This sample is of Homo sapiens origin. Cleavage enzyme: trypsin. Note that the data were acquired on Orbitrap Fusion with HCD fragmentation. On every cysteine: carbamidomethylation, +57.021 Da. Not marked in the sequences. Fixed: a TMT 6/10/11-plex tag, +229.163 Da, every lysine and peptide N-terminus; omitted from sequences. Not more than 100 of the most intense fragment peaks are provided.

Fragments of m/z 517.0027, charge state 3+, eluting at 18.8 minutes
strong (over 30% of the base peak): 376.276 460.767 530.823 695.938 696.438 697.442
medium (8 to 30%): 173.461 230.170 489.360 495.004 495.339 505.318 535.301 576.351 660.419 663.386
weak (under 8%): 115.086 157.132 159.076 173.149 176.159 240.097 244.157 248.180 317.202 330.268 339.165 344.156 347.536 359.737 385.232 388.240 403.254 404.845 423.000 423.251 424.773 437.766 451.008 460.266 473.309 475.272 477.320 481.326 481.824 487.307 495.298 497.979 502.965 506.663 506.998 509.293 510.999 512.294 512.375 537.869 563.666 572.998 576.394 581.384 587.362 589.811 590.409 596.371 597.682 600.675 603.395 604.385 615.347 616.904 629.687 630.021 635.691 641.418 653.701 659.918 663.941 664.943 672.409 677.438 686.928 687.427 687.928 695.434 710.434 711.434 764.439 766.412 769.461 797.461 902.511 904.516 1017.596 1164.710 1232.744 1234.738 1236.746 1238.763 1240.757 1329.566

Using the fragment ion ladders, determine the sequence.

Taking the precursor at m/z 517.0027 with its charge of 3+, we get a neutral mass of 1547.986 Da.

y ions, from the C-terminus, starting at water plus a proton (19.018):
y1 376.276: +357.258 = K(+229.16)
y2 489.360: +113.084 = L/I
y3 604.385: +115.025 = D
Delta mass, final y ion to intact peptide (MH+): 944.61 = a stretch of undetermined residues

Here is the b series, read from the N-terminus and starting from a proton (1.007):
b1 317.202: +316.195 = S with the terminal +229.16
b2 388.240: +71.038 = A
b3 475.272: +87.032 = S

Given the precursor mass, the b ion at 475.272 and the y ion at 604.385 break bonds that are 470.34 apart: tentatively K(+229.16) + L/I, order unknown

Result: SAS<470.34>DLK, incomplete where a mass is shown. Each L may be isoleucine.

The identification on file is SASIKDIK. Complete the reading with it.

IK[+229.1629] accounts for the 470.34 gap (calc. 470.342).
Whole peptide: calculated 1547.986 Da, measured 1547.986.

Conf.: 0.99
Fragment annotation: whole tag = 230.17; b1 = 317.20; y1 = 376.28; b2 = 388.24; b5(2+) = 473.31; b3 = 475.27; y4(2+) = 481.33; y2 = 489.36; precursor-H2O(3+) = 511.00; b6(2+) = 530.82; y5(2+) = 537.87; y6(2+) = 581.38; b7(2+) = 587.36; y3 = 604.39; y7(2+) = 616.90